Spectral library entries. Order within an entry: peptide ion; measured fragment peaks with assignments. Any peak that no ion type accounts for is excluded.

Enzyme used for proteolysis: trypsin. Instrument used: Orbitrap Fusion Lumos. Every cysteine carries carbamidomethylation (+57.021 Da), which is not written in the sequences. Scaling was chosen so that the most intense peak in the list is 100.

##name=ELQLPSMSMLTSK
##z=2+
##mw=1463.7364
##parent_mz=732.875
101.071 , 21 immonium Q
129.102 , 2 y1-H2O
147.113 , 3 y1
185.092 , 2 int(PS)
214.155 , 7 int(LQ-CO)
215.139 , 17 a2
219.079 , 1 int(SM)
225.123 , 15 b2-H2O
234.145 , 3 y2
242.150 , 10 int(LQ)
243.133 , 8 b2
298.120 , 2 int(PSM-H2O)
316.131 , 2 int(PSM)
332.163 , 2 int(SML)
335.193 , 6 y3
343.196 , 2 a3
353.181 , 41 b3-H2O
371.192 , 27 b3
403.163 , 4 int(PSMS)
430.266 , 1 y4-H2O
448.277 , 7 y4
466.264 , 1 b4-H2O
484.277 , 3 b4
534.205 , 5 int(PSMSM)
579.317 , 4 y5
647.286 , 8 int(PSMSML)
666.348 , 8 y6
797.389 , 6 y7
866.413 , 2 y8-H2O
884.420 , 10 y8
963.463 , 8 y9-H2O
981.472 , 100 y9
1094.556 , 14 y10
1204.608 , 2 y11-H2O
1205.588 , 3 y11-NH3
1222.616 , 2 y11
//
Confidence in the match: firm

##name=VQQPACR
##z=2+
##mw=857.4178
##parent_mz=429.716
101.071 , 8 immonium Q
112.086 , 2 immonium R-NH3
133.043 , 1 immonium C(cam)
157.108 , 1 y1-H2O
158.093 , 5 y1-NH3
175.119 , 19 y1
200.139 , 2 a2
211.106 , 15 b2-NH3
228.134 , 30 b2
252.123 , 8 y4++
297.156 , 2 int(QPA)
318.124 , 6 y2-NH3
335.150 , 6 y2
356.191 , 3 b3
406.185 , 9 y3
457.186 , 3 int(QPAC)
486.211 , 9 y4-NH3
503.238 , 100 y4
614.271 , 24 y5-NH3
631.297 , 53 y5
742.330 , 17 y6-NH3
//
Confidence in the match: firm

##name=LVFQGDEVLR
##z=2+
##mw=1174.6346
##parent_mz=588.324
101.071 , 2 immonium Q
120.081 , 30 immonium F
175.119 , 7 y1
185.165 , 50 a2
213.160 , 23 b2
219.149 , 3 int(VF-CO)
247.144 , 1 int(VF)
271.177 , 1 y2-NH3
276.134 , 12 int(FQ)
288.203 , 4 y2
333.155 , 1 int(FQG)
360.229 , 2 b3
387.271 , 5 y3
401.167 , 1 int(GDEV)
498.303 , 1 y4-H2O
516.314 , 15 y4
631.341 , 5 y5
671.337 , 1 y6-NH3
688.361 , 73 y6
798.409 , 9 y7-H2O
799.394 , 18 y7-NH3
816.420 , 38 y7
946.464 , 5 y8-NH3
963.487 , 100 y8
1062.558 , 8 y9
//
Confidence in the match: firm

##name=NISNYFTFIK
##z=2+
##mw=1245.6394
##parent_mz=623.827
120.080 , 5 immonium F
129.102 , 9 y1-H2O
130.086 , 5 y1-NH3
136.075 , 4 immonium Y
147.112 , 11 y1
200.139 , 100 a2
202.081 , 6 int(SN)
211.107 , 3 b2-NH3
221.128 , 1 int(FT-CO)
228.134 , 19 b2
249.123 , 4 int(FT)
260.197 , 5 y2
278.114 , 3 int(NY)
297.157 , 2 b3-H2O
315.166 , 2 b3
365.146 , 9 int(SNY)
378.178 , 3 int(FTF-H2O)
396.189 , 4 int(FTF)
407.265 , 11 y3
412.181 , 1 b4-NH3
490.304 , 1 y4-H2O
508.314 , 15 y4
512.211 , 2 int(SNYF)
655.383 , 13 y5
818.450 , 6 y6
932.484 , 9 y7
1001.506 , 4 y8-H2O
1019.517 , 62 y8
//
Confidence in the match: firm

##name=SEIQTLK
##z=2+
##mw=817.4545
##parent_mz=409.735
101.071 , 5 immonium Q
102.055 , 4 immonium E
129.102 , 17 y1-H2O
130.086 , 14 y1-NH3
147.113 , 32 y1
187.144 , 8 int(TL-CO)
189.087 , 100 a2
197.128 , 11 int(TL-H2O)
199.071 , 3 b2-H2O
202.119 , 2 int(QT-CO)
212.102 , 9 int(QT-H2O)
214.154 , 1 int(IQ-CO)
215.138 , 7 int(TL)
217.081 , 50 b2
230.113 , 9 int(QT)
242.150 , 24 int(IQ)
242.185 , 2 y2-H2O
260.196 , 21 y2
312.154 , 2 b3-H2O
325.186 , 21 int(IQT-H2O)
330.165 , 3 b3
343.196 , 27 int(IQT)
353.180 , 6 int(EIQ-H2O)
361.244 , 47 y3
371.192 , 3 int(EIQ)
456.281 , 3 int(IQTL)
471.292 , 16 y4-H2O
472.277 , 31 y4-NH3
489.302 , 25 y4
584.374 , 5 y5-H2O
585.356 , 2 y5-NH3
602.386 , 66 y5
713.419 , 7 y6-H2O
731.426 , 11 y6
//
Confidence in the match: good
Other possibilities: SELQTIK - speculative